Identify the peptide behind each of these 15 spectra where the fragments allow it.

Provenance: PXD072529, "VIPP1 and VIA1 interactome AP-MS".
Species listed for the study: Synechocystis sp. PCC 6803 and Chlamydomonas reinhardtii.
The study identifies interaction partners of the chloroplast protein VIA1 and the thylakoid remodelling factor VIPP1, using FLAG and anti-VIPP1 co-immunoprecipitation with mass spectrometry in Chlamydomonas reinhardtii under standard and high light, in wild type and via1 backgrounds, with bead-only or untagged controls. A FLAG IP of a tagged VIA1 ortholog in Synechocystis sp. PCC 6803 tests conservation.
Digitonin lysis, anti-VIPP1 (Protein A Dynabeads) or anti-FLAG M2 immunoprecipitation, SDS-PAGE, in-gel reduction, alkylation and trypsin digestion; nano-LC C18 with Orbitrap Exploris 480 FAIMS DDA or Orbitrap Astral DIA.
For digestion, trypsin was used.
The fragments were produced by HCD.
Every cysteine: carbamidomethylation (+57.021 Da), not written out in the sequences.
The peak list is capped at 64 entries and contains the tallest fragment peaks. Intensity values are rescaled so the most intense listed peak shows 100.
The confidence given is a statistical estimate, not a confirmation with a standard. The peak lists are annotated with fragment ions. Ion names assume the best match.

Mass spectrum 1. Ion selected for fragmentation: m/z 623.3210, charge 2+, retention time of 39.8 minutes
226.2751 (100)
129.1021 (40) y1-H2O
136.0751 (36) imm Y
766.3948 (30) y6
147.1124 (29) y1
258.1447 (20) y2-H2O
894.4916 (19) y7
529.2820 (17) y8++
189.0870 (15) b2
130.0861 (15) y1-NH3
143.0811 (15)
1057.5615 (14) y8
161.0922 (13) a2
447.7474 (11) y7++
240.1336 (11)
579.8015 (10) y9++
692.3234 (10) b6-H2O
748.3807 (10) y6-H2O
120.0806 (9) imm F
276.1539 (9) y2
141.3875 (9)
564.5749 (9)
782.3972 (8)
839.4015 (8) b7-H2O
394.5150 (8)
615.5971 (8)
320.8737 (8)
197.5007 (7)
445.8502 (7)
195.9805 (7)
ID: STYKETFLEK (confidence 0.99)
Mods: none
Error: -1.1 ppm
Matched intensity: 62%
Protein: dihydrolipoyllysine-residue succinyltransferase (CHLRE_07g343700v5, A8ITS8)
Taxon: Chlamydomonas reinhardtii
Order not fixed by the main ion series: E5-L8

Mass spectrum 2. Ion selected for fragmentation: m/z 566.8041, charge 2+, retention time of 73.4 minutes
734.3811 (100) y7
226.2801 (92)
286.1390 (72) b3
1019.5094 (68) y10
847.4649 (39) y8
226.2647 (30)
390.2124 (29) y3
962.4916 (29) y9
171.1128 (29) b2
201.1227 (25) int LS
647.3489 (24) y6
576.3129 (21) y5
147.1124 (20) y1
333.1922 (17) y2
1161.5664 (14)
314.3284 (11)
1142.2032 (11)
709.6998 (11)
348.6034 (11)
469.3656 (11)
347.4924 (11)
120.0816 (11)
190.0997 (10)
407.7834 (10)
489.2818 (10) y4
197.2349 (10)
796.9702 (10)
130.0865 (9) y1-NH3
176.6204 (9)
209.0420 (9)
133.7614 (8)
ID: LGDLSASVGWK (confidence 0.99)
Mods: none
Error: +1.1 ppm
Matched intensity: 64%
Protein: 60S ribosomal protein L13a (CHLRE_12g532550v5, A0A2K3D4X3)
Taxon: Chlamydomonas reinhardtii
Order not fixed by the main ion series: none

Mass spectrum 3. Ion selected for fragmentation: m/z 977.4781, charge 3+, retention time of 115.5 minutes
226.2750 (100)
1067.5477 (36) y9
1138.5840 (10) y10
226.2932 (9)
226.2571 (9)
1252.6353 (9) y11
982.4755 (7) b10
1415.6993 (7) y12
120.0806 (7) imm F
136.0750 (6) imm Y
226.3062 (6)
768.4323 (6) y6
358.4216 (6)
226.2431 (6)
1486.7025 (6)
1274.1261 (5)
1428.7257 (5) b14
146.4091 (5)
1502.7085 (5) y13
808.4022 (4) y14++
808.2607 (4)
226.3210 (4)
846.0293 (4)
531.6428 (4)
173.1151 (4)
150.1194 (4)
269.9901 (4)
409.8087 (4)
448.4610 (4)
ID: LVGPVGDESQFEGISYNAPSDSFFVLR (confidence 0.90)
Mods: none
Error: -0.3 ppm
Matched intensity: 35%
Protein: Uncharacterized protein (CHLRE_10g421300v5, A0A2K3D970)
Taxon: Chlamydomonas reinhardtii
Order not fixed by the main ion series: L1-Q10, F11-G13, P19-D21, S22-R27

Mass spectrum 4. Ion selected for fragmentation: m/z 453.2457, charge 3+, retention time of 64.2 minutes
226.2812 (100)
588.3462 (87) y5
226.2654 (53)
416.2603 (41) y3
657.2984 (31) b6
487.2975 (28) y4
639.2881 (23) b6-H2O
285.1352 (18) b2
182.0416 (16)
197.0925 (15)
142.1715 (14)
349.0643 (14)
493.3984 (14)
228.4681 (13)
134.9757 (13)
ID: FHVGDTITALQR (confidence 0.90)
Mods: none
Error: +0.2 ppm
Matched intensity: 47%
Protein: Splicing factor 3B subunit 3 (CHLRE_08g372800v5, A0A2K3DHC5)
Taxon: Chlamydomonas reinhardtii
Order not fixed by the main ion series: F1-H2, V3-T6, L10-R12

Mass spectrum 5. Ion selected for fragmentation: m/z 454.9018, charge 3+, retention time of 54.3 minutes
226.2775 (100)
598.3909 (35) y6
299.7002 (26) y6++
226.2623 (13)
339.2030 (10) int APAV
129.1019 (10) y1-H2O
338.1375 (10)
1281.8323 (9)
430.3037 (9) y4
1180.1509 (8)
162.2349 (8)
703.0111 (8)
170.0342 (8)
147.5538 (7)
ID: QYEADSAPAVALK (confidence 0.60)

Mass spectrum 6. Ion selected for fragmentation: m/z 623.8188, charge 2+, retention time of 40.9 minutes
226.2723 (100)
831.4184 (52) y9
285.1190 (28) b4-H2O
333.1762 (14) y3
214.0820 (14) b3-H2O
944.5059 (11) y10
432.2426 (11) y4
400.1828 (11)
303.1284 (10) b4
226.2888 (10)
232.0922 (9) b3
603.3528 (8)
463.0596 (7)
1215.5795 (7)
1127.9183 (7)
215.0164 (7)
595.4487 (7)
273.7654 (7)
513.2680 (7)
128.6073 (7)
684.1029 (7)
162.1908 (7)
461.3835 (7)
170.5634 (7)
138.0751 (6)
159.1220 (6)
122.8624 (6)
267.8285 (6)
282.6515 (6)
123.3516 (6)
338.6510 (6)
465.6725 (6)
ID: SGSAIGGDAVVDAK (confidence 0.90)
Mods: none
Error: +2.4 ppm
Matched intensity: 36%
Protein: C2 domain-containing protein (CHLRE_12g559450v5, A0A2K3D5L8)
Taxon: Chlamydomonas reinhardtii
Order not fixed by the main ion series: S1-S3, G6-V10, D12-K14

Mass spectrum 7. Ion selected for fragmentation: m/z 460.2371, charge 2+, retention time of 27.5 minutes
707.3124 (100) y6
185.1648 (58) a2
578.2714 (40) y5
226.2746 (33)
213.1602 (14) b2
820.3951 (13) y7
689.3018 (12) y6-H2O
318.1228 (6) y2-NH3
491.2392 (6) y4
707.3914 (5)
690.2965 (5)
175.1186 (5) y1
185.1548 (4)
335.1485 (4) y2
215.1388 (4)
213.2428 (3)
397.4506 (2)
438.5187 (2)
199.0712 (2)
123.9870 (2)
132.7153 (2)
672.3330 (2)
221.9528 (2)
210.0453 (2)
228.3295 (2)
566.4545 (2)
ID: VIESGVCR (confidence 0.99)
Mods: only the fixed ones
Error: +0.4 ppm
Matched intensity: 77%
Protein: Importin subunit alpha (CHLRE_04g215850v5, A8J9Q1)
Taxon: Chlamydomonas reinhardtii
Order not fixed by the main ion series: G5-V6

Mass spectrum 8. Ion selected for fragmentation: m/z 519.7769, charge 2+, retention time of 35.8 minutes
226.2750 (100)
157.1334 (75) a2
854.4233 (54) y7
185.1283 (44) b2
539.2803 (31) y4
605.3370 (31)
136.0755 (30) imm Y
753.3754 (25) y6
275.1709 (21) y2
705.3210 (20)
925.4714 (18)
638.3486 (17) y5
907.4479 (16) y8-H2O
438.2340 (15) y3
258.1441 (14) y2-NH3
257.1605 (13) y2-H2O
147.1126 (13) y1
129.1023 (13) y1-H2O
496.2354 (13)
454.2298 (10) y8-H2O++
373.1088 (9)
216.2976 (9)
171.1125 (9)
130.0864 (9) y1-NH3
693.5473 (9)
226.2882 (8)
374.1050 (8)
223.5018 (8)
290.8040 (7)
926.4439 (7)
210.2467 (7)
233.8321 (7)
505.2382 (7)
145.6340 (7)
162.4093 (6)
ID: LATDVTYQK (confidence 0.99)
Mods: none
Error: -0.1 ppm
Matched intensity: 58%
Protein: Small ribosomal subunit protein uS17c (CHLRE_02g118950v5, A8JGS2)
Taxon: Chlamydomonas reinhardtii
Order not fixed by the main ion series: L1-A2

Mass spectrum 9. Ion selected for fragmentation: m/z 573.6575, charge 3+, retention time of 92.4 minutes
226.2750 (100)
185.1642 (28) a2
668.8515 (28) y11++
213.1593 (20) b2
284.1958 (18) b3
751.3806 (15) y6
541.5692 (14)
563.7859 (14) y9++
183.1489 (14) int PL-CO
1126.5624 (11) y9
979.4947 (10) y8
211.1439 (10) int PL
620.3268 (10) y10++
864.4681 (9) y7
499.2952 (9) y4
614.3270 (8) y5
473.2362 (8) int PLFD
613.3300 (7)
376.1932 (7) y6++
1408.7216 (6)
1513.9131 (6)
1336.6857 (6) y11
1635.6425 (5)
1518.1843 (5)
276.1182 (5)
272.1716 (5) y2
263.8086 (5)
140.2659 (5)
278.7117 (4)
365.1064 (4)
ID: LVAVPLFDLHDNLPR (confidence 0.99)
Mods: none
Error: -0.5 ppm
Matched intensity: 58%
Protein: Pre-mRNA cleavage factor Im 25 kDa subunit (CHLRE_10g462700v5, A0A2K3DC04)
Taxon: Chlamydomonas reinhardtii
Order not fixed by the main ion series: L1-V2, N12-L13, P14-R15

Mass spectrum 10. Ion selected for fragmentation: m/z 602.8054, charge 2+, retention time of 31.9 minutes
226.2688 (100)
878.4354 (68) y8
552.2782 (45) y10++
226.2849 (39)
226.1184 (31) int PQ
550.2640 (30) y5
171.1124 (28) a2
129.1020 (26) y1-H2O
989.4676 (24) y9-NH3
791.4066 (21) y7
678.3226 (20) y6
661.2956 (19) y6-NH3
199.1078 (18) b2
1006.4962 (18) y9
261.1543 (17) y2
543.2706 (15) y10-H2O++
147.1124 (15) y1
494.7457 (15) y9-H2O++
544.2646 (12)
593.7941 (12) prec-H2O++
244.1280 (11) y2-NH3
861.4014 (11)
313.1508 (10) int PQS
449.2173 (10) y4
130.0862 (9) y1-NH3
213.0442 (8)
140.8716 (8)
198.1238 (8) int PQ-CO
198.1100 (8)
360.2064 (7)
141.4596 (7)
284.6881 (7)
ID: TPQSLQTGMNK (confidence 0.99)
Mods: none
Error: +3.7 ppm
Matched intensity: 69%
Protein: Uncharacterized protein (CHLRE_09g409350v5, A0A2K3DFI2)
Taxon: Chlamydomonas reinhardtii
Order not fixed by the main ion series: G8-M9

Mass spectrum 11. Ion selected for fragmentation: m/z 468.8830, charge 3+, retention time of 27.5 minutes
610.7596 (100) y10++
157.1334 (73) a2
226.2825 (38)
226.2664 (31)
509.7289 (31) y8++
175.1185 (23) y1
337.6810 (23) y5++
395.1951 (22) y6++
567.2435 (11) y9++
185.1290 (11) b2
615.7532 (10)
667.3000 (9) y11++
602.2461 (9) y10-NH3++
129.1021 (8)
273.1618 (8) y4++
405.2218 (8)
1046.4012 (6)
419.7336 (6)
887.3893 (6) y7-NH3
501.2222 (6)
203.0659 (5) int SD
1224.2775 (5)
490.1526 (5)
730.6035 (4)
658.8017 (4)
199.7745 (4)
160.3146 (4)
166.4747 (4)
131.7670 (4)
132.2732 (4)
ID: ALSDNDDEVRDR (confidence 0.99)
Mods: none
Error: -0.4 ppm
Matched intensity: 69%
Protein: Coatomer subunit gamma (CHLRE_06g310750v5, A0A2K3DRN1)
Taxon: Chlamydomonas reinhardtii
Order not fixed by the main ion series: N5-D6, V9-D11

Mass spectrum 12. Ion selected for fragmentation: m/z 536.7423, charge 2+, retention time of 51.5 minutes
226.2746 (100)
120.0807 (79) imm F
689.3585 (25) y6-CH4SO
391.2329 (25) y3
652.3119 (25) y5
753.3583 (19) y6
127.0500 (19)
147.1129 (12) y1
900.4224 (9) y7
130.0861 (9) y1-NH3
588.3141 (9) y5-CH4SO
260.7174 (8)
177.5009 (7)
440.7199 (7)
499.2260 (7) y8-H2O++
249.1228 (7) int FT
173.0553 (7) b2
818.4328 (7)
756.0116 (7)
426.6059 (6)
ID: GDFTNM[Oxidation]PFK (confidence 0.99)
Mods: oxidation on M6
Error: +0.5 ppm
Matched intensity: 59%
Protein: Methyltransferase (CHLRE_12g500500v5, A0A2K3D3B1)
Taxon: Chlamydomonas reinhardtii
Order not fixed by the main ion series: G1-D2, N5-M6, P7-F8

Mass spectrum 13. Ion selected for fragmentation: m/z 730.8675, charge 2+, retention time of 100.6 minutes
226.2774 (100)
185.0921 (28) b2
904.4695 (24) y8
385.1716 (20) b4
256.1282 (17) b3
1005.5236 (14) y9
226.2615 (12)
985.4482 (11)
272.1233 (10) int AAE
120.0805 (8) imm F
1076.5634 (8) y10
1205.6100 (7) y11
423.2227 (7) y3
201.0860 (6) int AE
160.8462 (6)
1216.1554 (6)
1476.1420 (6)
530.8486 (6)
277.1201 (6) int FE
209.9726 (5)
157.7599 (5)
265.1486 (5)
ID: [Acetyl]-AAAEATPLEAAFEK (confidence 0.90)
Mods: acetylation on the N-terminus
Error: +0.7 ppm
Matched intensity: 49%
Protein: Signal recognition particle subunit SRP72 (CHLRE_03g182500v5, A8JH66)
Taxon: Chlamydomonas reinhardtii
Order not fixed by the main ion series: A1-A2, P7-A11, F12-K14

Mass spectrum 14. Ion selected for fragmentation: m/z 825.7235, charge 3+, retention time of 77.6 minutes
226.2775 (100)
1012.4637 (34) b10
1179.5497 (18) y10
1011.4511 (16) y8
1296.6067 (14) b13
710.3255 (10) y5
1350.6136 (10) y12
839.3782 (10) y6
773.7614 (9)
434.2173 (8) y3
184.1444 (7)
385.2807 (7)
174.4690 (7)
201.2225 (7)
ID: RPDDGATAVEIGNPATAEFEVCR (confidence 0.90)
Mods: only the fixed ones
Error: -0.4 ppm
Matched intensity: 47%
Protein: phenylalanine--tRNA ligase (CHLRE_13g603900v5, A0A2K3D1B0)
Taxon: Chlamydomonas reinhardtii
Order not fixed by the main ion series: R1-E10, G12-N13, P14-A15, T16-A17, F19-E20, V21-R23

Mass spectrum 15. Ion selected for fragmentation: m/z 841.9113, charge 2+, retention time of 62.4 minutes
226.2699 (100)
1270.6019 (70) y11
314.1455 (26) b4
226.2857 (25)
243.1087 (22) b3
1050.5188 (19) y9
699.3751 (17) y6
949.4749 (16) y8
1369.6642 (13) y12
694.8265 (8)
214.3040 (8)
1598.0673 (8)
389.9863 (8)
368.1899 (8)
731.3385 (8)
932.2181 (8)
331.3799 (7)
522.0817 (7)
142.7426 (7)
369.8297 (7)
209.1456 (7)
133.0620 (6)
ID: GANAVGYTSYPDNVVR (confidence 0.90)
Mods: none
Error: +1.2 ppm
Matched intensity: 45%
Protein: Uncharacterized protein (CHLRE_06g258700v5, A0A2K3DMK8)
Taxon: Chlamydomonas reinhardtii
Order not fixed by the main ion series: G1-N3, G6-Y7, S9-Y10, P11-R16